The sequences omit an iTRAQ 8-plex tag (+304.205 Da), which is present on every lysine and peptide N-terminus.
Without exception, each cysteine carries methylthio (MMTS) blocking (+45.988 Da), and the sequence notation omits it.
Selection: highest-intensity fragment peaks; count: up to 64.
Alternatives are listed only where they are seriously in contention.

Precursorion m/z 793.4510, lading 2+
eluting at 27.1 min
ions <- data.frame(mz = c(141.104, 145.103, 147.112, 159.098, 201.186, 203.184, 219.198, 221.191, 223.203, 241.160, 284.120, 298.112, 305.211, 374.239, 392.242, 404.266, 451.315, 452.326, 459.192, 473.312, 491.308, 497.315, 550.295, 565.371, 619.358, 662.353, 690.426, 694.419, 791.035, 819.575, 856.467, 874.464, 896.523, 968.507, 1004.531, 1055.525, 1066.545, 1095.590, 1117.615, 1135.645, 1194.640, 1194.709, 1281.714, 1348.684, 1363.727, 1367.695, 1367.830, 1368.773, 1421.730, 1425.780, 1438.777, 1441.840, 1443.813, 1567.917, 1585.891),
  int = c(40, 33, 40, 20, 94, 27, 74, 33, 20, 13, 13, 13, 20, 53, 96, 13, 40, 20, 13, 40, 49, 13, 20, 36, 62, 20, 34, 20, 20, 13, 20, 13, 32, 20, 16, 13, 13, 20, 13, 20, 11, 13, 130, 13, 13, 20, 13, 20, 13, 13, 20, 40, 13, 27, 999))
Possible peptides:
1) SVQATTENK - very likely, 90%
Molecular formula: C53[13C]14H116N18[15N]2O23; Theoretical neutral mass: 1584.8933 Da; Mass error: -3.7 ppm; Matched intensity: 52%; Cleavages seen: 4 of 8
Fragment annotation: {"451.315": "y1", "1095.590": "y7", "1194.640": "y8", "392.242": "b1", "491.308": "b2", "619.358": "b3", "1004.531": "b7-NH3", "1585.891": "parent", "305.211": "cleaved tag"}

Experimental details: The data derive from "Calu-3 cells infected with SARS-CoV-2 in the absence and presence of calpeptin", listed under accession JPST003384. The biological material was derived from Homo sapiens. Recorded for this sample: strain: Calu-3; material: cells. Proteins were proteolysed with trypsin. The mass spectrometer used for acquisition was TripleTOF 5600.